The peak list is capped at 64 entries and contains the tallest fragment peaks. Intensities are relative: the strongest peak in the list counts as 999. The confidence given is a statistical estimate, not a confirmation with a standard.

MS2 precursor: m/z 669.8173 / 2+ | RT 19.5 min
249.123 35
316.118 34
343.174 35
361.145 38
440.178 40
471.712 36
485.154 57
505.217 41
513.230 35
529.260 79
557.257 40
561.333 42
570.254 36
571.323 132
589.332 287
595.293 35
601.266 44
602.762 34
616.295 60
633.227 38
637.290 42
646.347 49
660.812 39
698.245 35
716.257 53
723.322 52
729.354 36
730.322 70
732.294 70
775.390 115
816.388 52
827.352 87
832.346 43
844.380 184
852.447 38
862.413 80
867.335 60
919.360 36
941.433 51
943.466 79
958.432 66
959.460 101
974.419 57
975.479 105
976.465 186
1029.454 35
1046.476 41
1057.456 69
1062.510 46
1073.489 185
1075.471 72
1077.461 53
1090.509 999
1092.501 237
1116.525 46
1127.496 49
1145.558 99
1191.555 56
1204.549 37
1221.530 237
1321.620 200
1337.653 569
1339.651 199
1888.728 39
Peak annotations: y_2 at 249.123; y_10 at 1092.501; y_11 at 1191.555; b_5 at 589.332; b_6 at 646.347; b_7 at 775.390; b_8 at 862.413; b_9 at 976.465; b_10 at 1090.509; b_11 at 1221.530; y_7-H2O at 732.294; y_8-NH3 at 832.346; y_10-NH3 at 1075.471; b_5-H2O at 571.323; b_9-H2O at 958.432; b_9-NH3 at 959.460; b_10-NH3 at 1073.489; b_11-NH3²⁺ at 602.762; a_5 at 561.333; a_10 at 1062.510; prec-H2O²⁺ at 660.812; int(SNN) at 316.118
Candidate sequences:
1) FVDKVGESNNMV [very high]
Modifications: none; Calculated mass: 1337.6286 Da; Error: -6.3 ppm; Matched intensity: 50%; Bonds covered: 9 of 11; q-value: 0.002; Species: Homo sapiens; Observed mass: 1337.620 Da

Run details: Organism: Homo sapiens. Experimental condition: material: pleural effusion cells; clinical group: epithelioid malignant pleural mesothelioma; extract: HLA class I peptides (W6/32 immunoprecipitation). There was no protease digestion in this experiment. Recorded on Bruker Daltonics timsTOF series.